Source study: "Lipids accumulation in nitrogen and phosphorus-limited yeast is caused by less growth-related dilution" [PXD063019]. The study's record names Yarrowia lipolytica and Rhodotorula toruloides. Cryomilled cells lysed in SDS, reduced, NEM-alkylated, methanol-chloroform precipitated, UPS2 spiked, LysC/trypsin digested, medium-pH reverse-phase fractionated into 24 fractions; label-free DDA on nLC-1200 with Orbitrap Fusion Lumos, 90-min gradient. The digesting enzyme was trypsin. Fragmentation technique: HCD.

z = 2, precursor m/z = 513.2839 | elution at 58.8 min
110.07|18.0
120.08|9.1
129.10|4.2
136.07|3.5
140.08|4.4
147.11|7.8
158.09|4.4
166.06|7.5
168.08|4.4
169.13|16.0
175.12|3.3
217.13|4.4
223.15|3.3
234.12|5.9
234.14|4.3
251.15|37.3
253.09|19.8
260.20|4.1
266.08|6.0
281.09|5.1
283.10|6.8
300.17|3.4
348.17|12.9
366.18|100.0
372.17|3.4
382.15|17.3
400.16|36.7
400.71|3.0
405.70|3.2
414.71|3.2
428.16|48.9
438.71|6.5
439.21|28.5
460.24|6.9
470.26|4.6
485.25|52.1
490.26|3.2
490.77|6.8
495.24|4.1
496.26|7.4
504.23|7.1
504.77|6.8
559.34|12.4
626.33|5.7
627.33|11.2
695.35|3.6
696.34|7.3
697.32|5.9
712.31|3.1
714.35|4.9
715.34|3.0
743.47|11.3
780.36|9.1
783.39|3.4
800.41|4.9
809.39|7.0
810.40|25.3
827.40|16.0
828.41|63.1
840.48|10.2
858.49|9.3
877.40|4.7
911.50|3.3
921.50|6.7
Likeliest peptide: no reliable match
Precursor neutral mass: 1024.553 Da